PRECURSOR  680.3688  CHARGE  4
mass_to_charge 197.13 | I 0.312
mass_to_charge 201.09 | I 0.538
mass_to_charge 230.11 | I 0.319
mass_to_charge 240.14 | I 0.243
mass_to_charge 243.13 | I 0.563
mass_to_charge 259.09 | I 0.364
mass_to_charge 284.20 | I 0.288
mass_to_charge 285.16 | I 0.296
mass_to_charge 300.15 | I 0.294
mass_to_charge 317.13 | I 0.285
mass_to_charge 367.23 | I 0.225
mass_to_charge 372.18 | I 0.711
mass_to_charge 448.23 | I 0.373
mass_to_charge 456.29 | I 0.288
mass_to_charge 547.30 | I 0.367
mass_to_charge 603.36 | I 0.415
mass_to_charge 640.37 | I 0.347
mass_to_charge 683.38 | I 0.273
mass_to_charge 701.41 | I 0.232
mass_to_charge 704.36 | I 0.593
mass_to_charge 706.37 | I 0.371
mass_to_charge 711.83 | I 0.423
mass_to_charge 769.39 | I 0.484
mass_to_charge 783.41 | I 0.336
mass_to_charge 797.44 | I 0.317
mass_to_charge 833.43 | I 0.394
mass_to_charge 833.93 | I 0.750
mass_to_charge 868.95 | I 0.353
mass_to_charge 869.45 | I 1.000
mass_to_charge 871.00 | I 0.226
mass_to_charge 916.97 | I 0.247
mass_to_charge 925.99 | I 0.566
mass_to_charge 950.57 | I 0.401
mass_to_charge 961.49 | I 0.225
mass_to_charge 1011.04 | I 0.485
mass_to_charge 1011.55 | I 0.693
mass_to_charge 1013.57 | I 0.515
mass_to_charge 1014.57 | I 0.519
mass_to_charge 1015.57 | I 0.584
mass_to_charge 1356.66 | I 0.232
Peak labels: 284.20 b3, 448.23 y4, 547.30 y5, 797.44 y7, 833.43 y16++, 833.93 y16++ isotope, 868.95 y17++, 916.97 y18-NH3++, 961.49 b20++
Potential peptides:
  AIVNAMVGLLATGGSTNHTIHLVAMAR | 60%

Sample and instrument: This sample is of Cupriavidus metallidurans CH34 origin. Ultrasonication, ultracentrifugation into soluble and membrane fractions, SP3 digestion with trypsin/Lys-C, C18 cleanup; 180 min nanoLC gradient, Orbitrap Exploris 480 with FAIMS, label-free. The sample: medium: Tris-buffered mineral salt medium with sodium gluconate. Enzyme used for proteolysis: trypsin. Acquisition details: instrument Orbitrap Exploris 480, fragmentation HCD.